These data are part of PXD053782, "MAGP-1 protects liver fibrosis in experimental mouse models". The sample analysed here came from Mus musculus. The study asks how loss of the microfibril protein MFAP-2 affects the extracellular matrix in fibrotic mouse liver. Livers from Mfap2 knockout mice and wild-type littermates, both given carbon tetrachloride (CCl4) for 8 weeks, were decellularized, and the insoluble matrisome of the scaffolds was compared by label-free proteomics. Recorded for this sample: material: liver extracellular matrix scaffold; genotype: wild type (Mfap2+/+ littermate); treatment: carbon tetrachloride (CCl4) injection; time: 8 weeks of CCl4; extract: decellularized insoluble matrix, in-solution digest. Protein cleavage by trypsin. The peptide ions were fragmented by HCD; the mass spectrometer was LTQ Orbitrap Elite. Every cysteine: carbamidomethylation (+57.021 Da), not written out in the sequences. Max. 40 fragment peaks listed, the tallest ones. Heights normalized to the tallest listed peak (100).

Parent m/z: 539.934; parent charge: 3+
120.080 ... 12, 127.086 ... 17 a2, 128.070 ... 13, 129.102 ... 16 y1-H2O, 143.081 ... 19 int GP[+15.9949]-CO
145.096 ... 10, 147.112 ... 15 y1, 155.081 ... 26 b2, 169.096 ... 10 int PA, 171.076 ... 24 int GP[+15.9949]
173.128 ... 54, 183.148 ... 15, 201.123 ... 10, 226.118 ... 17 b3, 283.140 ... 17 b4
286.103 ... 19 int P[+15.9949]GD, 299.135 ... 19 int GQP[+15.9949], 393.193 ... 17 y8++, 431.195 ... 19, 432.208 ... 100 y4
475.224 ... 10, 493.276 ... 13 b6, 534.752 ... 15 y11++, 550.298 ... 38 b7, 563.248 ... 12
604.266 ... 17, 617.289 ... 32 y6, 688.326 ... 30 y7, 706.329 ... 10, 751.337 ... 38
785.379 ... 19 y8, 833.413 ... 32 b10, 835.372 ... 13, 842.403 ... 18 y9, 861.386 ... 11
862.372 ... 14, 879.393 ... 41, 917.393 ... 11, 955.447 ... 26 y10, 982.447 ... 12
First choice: GPAGPIGP[+15.9949]P[+15.9949]GPAGQP[+15.9949]GDK, 75%
Neutral mass: 1616.780 Da